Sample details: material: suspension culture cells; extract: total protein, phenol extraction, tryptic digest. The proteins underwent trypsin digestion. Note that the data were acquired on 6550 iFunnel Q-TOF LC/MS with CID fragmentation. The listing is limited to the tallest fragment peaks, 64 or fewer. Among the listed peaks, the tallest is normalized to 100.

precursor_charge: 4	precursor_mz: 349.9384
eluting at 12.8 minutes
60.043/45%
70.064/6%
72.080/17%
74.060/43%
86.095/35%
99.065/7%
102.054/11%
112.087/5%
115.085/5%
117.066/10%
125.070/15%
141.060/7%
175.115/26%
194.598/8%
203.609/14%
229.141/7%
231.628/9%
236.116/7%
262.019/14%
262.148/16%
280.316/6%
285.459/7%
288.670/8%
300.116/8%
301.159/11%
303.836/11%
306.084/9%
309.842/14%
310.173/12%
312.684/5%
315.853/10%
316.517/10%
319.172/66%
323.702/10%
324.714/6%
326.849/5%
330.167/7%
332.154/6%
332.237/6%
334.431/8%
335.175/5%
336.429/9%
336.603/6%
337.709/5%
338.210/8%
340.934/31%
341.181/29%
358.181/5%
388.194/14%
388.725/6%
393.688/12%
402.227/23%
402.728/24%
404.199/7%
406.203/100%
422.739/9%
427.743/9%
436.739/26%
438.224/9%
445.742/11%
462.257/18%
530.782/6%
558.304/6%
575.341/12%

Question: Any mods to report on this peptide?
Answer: No.

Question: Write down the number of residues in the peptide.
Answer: Residue count: 13.

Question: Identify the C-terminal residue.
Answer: R = arginine.

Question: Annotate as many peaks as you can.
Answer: 262.148 [y2+] | 319.172 [y3+] | 406.203 [y4+] | 203.609 [y4++] | 358.181 [y10+++] | 462.257 [b4+] | 575.341 [b5+] | 337.709 [b6++] | 402.227 [b7++] | 445.742 [b8++] | 301.159 [y3-H2O+] | 388.194 [y4-H2O+] | 194.598 [y4-H2O++] | 558.304 [b5-NH3+] | 436.739 [b8-H2O++] | 530.782 [b10-H2O++] | 60.043 [Imm-S] | 70.064 [Imm-P] | 72.080 [Imm-V] | 74.060 [Imm-T] | 86.095 [Imm-L/I] | 102.054 [Imm-E] | 112.087 [Imm-R-NH3] | 402.728 [b7++ isotope]

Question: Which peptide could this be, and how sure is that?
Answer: {"ARPHLVESTSGSR": "99%"}

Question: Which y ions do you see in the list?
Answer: y2, y3, y4 and y10.